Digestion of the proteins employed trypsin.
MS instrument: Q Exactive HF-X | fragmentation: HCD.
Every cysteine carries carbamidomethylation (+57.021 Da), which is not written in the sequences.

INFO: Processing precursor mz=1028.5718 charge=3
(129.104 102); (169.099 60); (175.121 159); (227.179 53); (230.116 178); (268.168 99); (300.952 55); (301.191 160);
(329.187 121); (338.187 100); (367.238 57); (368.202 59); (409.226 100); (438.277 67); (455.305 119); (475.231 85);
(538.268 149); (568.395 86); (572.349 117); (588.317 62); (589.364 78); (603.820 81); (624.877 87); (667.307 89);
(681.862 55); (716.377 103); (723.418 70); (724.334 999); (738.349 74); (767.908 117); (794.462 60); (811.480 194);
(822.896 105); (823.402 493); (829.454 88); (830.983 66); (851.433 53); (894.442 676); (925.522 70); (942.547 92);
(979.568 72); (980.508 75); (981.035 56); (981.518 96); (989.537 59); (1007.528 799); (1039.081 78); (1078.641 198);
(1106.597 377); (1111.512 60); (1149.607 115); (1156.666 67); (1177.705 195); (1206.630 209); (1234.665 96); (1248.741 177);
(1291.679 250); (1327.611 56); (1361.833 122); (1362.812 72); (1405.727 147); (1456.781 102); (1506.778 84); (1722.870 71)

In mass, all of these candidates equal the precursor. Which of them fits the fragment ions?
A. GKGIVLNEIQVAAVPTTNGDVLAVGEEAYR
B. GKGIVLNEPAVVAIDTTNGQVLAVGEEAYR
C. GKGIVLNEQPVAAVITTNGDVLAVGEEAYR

GKGIVLNEPAVVAIDTTNGQVLAVGEEAYR (B).

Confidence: strong, 90%
Peak annotations: b(2)-NH3+ (169.10), y(1)+ (175.12), int PAV (268.17), y(2)+ (338.19), int PAVV (367.24), y(3)+ (409.23), b(5)-NH3+ (438.28), b(5)+ (455.31), y(4)+ (538.27), b(6)+ (568.40), b(12)++ (589.36), b(13)++ (624.88), y(5)+ (667.31), y(6)+ (724.33), b(8)+ (811.48), y(7)+ (823.40), b(17)-H2O++ (830.98), y(8)+ (894.44), b(19)++ (925.52), b(10)+ (979.57), b(20)-NH3++ (981.04), b(20)++ (989.54), y(9)+ (1007.53), b(21)++ (1039.08), b(11)+ (1078.64), y(10)+ (1106.60), b(12)+ (1177.71), y(11)+ (1234.67), b(13)+ (1248.74), y(12)+ (1291.68), b(14)+ (1361.83), y(13)+ (1405.73), y(14)+ (1506.78)